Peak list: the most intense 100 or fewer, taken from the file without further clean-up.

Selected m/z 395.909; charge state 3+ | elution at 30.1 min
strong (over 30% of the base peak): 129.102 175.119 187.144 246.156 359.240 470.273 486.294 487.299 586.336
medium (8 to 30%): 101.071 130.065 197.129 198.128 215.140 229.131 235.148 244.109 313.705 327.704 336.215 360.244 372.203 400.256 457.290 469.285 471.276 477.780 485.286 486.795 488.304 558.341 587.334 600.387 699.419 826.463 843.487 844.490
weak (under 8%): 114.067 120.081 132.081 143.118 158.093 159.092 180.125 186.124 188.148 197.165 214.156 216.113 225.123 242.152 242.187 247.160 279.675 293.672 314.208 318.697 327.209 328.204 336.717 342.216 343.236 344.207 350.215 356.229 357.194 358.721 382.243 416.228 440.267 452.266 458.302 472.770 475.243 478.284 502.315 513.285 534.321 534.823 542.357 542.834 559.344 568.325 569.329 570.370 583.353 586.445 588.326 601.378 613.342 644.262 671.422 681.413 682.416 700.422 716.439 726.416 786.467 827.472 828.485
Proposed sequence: TLKGWLQIAR
ID confidence: 99%
Other contenders: none close
Mods: none; Theoretical neutral mass: 1184.7030 Da; Intensity explained: 75%; Backbone bonds with an ion: 9 of 9; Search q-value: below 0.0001; Protein match: Ig-like domain-containing protein (Celly_3260, F0RF61); Protein's organism: Cellulophaga lytica; Observed mass: 1184.705 Da; Order taken from the database: none
Marked peaks: 101.071 Q immonium; 158.093 y1-NH3; 159.092 W immonium; 175.119 y1; 180.125 y3²⁺; 186.124 int KG; 187.144 a2; 188.148 a2 iso1; 197.129 b2-H2O; 214.156 int LQ-CO; 215.140 b2; 216.113 int GW-CO; 229.131 y2-NH3; 242.152 int LQ; 242.187 int LK; 244.109 int GW; 246.156 y2; 247.160 y2 iso1; 293.672 b5²⁺; 342.216 y3-NH3; 343.236 b3; 350.215 b6²⁺; 357.194 int GWL; 359.240 y3; 360.244 y3 iso1; 372.203 int KGW; 382.243 b4-H2O; 400.256 b4; 470.273 y4-NH3; 471.276 y4-NH3 iso1; 477.780 y8-NH3²⁺; 478.284 y8-NH3²⁺ iso1; 485.286 int LKGW; 486.294 y8²⁺; 486.795 y8²⁺ iso1; 487.299 y4; 488.304 y4 iso1; 534.321 y9-NH3²⁺; 534.823 y9-NH3²⁺ iso1; 542.834 y9²⁺; 558.341 a5; 559.344 a5 iso1; 568.325 b5-H2O; 569.329 b5-H2O iso1; 583.353 y5-NH3; 586.336 b5; 587.334 b5 iso1; 600.387 y5; 671.422 a6; 681.413 b6-H2O; 682.416 b6-H2O iso1; 699.419 b6; 700.422 b6 iso1; 786.467 y6; 826.463 y7-NH3; 827.472 y7-NH3 iso1; 843.487 y7; 844.490 y7 iso1

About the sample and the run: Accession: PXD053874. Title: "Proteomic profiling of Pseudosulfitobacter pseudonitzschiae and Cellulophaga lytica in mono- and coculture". Species in the dataset: Cellulophaga lytica and Pseudosulfitobacter pseudonitzschiae. Recorded for this sample: material: cells from agar colonies; medium: RMAR agar (1.2% agar). The sample was digested using trypsin. Spectra were recorded on Orbitrap Exploris 480 using HCD fragmentation.